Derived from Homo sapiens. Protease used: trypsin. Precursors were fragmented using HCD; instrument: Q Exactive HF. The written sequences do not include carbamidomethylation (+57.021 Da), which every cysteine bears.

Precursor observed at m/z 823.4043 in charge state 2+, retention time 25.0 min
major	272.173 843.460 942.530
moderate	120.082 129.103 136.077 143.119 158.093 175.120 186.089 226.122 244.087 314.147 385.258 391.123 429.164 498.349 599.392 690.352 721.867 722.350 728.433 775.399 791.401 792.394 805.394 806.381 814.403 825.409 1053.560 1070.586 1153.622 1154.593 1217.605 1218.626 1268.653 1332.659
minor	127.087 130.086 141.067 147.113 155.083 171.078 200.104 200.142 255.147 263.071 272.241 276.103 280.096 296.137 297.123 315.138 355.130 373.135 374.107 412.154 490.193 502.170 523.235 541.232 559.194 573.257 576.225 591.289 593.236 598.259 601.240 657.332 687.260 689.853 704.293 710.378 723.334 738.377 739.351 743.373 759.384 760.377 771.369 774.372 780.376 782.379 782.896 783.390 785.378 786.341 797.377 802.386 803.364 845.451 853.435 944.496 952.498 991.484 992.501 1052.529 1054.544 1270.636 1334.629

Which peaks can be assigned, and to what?
y1 +R: 175.12
y2 +P: 272.17
y3 +I: 385.26
y4 +L: 498.35
y5 +T: 599.39
y6 +E: 728.43
y7 +D: 843.46
y8 +V: 942.53
y9 +Q: 1070.59
y11 +DM[+15.9949]: 1332.66
b2 +NA: 186.09
b3 +Q: 314.15
y2-NH3: 255.15
y9-NH3: 1053.56
y10-CH4SO: 1153.62
y11-CH4SO: 1268.65
y12-NH3^2: 722.35
b3-H2O: 296.14
b3-NH3: 297.12
b4-NH3: 412.15
a2: 158.09
precursor-CH4SO^2: 791.40
precursor-H2O^2: 814.40
int(AQ): 200.10
int(DM[+15.9949]): 263.07
int(M[+15.9949]Q): 276.10

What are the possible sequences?
NAQDM[+15.9949]QVDETLIPR (0.99)